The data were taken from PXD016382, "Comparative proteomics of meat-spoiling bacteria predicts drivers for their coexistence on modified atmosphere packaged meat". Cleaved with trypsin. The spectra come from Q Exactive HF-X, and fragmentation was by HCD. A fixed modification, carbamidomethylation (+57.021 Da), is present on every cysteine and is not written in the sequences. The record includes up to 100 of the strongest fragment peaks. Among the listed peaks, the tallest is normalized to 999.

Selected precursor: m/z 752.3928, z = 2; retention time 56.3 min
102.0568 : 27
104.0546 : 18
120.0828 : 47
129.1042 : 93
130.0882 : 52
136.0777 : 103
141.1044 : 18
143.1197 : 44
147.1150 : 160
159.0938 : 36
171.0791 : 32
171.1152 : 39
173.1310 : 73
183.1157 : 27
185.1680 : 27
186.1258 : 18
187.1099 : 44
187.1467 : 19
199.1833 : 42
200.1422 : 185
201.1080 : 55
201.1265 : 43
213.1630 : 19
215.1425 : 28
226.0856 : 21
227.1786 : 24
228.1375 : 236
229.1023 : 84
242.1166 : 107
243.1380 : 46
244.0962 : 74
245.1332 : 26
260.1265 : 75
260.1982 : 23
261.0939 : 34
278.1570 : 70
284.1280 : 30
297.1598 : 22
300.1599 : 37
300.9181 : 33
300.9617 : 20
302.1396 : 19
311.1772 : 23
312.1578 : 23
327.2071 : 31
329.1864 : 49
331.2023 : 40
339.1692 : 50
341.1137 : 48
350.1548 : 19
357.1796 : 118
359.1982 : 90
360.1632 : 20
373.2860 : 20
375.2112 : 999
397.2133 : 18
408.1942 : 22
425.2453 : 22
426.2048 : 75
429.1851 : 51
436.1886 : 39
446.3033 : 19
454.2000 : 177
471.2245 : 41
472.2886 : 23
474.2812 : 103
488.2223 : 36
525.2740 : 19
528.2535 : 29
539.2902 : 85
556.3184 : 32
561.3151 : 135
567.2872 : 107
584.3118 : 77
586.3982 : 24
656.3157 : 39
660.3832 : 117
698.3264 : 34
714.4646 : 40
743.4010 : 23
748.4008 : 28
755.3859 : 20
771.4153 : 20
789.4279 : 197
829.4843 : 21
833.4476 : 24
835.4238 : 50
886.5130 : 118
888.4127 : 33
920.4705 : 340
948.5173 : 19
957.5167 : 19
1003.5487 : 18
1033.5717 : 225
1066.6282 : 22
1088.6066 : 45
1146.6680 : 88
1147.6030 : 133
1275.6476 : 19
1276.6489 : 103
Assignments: y1 = 147.1150, y2 = 278.1570, y3 = 375.2112, y4 = 474.2812, y5 = 561.3151, y6 = 660.3832, y7 = 789.4279, y8 = 920.4705, y10 = 1147.6030, y11 = 1276.6489, b3 = 228.1375, b4 = 357.1796, b5 = 471.2245, b6 = 584.3118, y1-H2O = 129.1042, y1-NH3 = 130.0882, y7-H2O = 771.4153, b4-H2O = 339.1692, b5-NH3 = 454.2000, b6-NH3 = 567.2872, b7-NH3 = 698.3264, a3 = 200.1422, a4 = 329.1864, a6 = 556.3184, int GI-CO = 143.1197, int GI = 171.1152, int VS = 187.1099, int PM-CO = 201.1080, int IE-CO = 215.1425, int EN-H2O = 226.0856, int PM = 229.1023, int IE = 243.1380, int EN = 244.0962, int LM = 245.1332, int ME = 261.0939, int GIE = 300.1599, int MEV = 360.1632, int ENLM = 488.2223, Imm-E = 102.0568, Imm-M = 104.0546
What it could be:
1. GGIENLMEVSVPMK (near certain, 99%)
PTMs: none | Formula: C64H110N16O21S2 | Theoretical neutral mass: 1502.7473 Da | Mass error: +15.8 ppm | Backbone bonds with an ion: 11 of 13 | Species: Carnobacterium divergens | Precursor neutral mass: 1502.771 Da | Stretches of unproven order: G1-I3
Another precursor seems to contribute: STAVLFGDGAGGVLLK (2+, m/z 752.94): b3 = 260.1265, y2 = 260.1982, b4 = 359.1982, y3 = 373.2860, y6 = 586.3982, y8 = 714.4646, y9 = 829.4843, y10 = 886.5130, y12 = 1146.6680